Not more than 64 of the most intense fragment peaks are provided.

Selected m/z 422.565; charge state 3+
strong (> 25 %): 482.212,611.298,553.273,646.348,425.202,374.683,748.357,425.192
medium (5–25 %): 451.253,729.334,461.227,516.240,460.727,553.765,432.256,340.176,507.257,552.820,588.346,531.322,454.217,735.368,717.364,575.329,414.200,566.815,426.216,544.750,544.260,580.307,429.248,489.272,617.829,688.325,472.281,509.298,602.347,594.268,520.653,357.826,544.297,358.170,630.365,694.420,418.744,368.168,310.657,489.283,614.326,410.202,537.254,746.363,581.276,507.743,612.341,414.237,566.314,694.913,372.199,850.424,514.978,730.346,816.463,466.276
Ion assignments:
432.256 y3
507.257 b5
531.322 y4
646.348 y5
717.364 b7-H2O
735.368 b7
816.463 y7
Proposed sequence: KYGTGIDVEKR [good]
Mods: none | Molecular formula: C55H92N16O18 | Precursor neutral mass: 1264.673 Da | Residues the ladder does not order: K1-T4, E9-R11

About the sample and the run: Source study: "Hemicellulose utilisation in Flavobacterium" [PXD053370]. Species: Flavobacterium sp. F52. The sample: strain: DSM2064 (UW101); material: whole cells; medium: minimal A medium with glucose. Proteins were proteolysed with trypsin. Acquisition instrument: Orbitrap Fusion.